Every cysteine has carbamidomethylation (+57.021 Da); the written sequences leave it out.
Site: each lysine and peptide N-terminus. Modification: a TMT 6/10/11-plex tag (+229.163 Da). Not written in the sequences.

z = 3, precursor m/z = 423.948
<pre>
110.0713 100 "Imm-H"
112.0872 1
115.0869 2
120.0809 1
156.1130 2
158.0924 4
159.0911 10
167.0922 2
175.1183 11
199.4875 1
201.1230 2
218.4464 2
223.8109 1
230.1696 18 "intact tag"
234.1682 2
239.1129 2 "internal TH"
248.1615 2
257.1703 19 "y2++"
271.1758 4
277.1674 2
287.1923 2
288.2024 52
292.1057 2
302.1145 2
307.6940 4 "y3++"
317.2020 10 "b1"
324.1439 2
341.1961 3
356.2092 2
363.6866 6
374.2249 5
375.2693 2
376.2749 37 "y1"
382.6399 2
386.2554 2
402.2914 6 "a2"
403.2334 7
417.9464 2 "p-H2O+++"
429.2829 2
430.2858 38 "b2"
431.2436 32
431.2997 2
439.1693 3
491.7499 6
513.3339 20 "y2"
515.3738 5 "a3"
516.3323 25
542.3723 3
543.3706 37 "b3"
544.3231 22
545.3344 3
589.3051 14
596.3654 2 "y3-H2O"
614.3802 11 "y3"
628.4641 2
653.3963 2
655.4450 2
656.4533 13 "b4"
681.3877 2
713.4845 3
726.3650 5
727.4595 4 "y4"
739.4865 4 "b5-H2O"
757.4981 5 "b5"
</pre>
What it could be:
#1 SLILTHK 99%
Modified residues: only the fixed ones
Calculated monoisotopic mass: 1268.8222 Da
Explained intensity: 56%
Bonds covered: 6 of 6
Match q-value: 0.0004
Source protein: Molecule interacting with CasL protein 1 (MICAL1, Q5F3F3)
Neutral mass: 1268.822 Da
Order not fixed by the main ion series: none
Probably co-isolated: GSGIHWDLR [z=3] - y1 175.1183, y2 288.2024, b2 374.2249, b3 431.2436, y4 589.3051, b5 681.3877, y5 726.3650

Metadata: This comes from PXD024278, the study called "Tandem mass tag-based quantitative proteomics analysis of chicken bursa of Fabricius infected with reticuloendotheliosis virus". Material from Gallus gallus was analysed. Conditions of this sample: strain: specific-pathogen-free chicken; material: bursa of Fabricius; fraction: 5. The proteins had been digested by trypsin. The spectra come from Q Exactive Plus, and fragmentation was by HCD.